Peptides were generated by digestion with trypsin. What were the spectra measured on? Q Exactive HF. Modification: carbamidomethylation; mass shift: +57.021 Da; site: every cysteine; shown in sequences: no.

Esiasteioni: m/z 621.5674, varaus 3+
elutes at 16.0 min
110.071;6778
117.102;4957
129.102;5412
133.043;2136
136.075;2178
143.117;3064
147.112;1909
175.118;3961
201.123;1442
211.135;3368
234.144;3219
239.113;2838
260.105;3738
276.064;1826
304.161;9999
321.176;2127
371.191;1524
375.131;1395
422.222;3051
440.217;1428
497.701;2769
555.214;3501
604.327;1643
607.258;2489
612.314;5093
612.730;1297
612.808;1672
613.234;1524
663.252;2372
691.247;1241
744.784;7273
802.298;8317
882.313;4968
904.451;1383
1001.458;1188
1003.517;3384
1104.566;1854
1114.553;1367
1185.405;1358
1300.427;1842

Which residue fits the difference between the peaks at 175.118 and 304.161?
Between the peaks lies a gap of 129.043, matching glutamate (E), for which the residue mass is 129.043.

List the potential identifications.
VCDYTDDCGDRSDER [secure]

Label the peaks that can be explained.
m/z 133.043: imm(C(cam))
m/z 136.075: imm(Y)
m/z 175.118: y1
m/z 260.105: b2
m/z 276.064: CD internal
m/z 304.161: y2
m/z 375.131: b3
m/z 497.701: y8²⁺
m/z 555.214: y9²⁺
m/z 612.730: y10²⁺
m/z 613.234: y10²⁺ M+1
m/z 663.252: y11²⁺
m/z 744.784: y12²⁺
m/z 802.298: y13²⁺
m/z 882.313: y14²⁺

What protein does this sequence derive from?
MAM and LDL-receptor class A domain-containing protein 2-like (LOC116297172, A0A6P8I808, Actinia tenebrosa), residues 5278 to 5292.